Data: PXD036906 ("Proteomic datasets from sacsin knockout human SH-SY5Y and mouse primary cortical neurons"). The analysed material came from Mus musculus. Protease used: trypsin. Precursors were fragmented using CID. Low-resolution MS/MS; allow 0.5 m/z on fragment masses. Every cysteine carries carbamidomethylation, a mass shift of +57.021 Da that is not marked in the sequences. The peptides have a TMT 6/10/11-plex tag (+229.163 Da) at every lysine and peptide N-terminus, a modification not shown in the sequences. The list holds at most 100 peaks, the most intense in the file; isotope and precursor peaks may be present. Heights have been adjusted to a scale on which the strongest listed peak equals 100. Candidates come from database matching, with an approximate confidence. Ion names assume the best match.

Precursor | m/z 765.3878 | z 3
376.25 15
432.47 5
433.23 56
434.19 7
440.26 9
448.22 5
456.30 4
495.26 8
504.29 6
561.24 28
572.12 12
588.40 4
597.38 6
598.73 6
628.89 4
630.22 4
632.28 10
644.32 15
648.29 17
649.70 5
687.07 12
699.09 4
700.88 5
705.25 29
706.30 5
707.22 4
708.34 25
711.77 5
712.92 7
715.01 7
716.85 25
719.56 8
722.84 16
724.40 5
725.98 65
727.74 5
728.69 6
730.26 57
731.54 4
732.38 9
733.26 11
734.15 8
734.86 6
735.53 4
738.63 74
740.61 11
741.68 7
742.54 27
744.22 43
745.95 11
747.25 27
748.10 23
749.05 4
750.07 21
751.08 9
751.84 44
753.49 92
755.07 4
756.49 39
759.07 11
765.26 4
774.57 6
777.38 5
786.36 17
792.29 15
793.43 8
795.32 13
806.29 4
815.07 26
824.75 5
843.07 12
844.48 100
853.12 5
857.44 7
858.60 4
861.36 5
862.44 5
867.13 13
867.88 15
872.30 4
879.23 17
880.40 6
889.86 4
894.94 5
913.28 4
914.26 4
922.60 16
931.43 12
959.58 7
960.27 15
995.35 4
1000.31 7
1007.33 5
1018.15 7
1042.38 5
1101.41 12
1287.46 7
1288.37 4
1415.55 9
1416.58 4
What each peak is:
376.25 → y1
433.23 → y2
434.19 → y2 iso1
440.26 → y7 2+
456.30 → b2
504.29 → y8 2+
561.24 → y3
597.38 → y9 2+
644.32 → b9 2+
648.29 → y4
705.25 → y5
706.30 → y5 iso1
708.34 → b10 2+
716.85 → y11-H2O 2+
725.98 → y11 2+
751.84 → b11 2+
786.36 → b12-H2O 2+
792.29 → y6
793.43 → y6 iso1
795.32 → b12 2+
844.48 → b6
861.36 → y7-H2O
867.88 → b14 2+
879.23 → y7
880.40 → y7 iso1
931.43 → b15 2+
960.27 → b16 2+
1007.33 → y8
1101.41 → b8
1287.46 → b9
1288.37 → b9 iso1
1415.55 → b10
1416.58 → b10 iso1
Shortlist:
- LIDGSEPCWQSSGSQGK (0.99)
Modified residues: only the fixed ones
Formula: C92[13C]8H158N24[15N]2O33S
Theoretical neutral mass: 2293.1414 Da
Matched intensity: 43%
Bond coverage: 11 of 16
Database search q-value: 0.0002
Observed mass: 2293.142 Da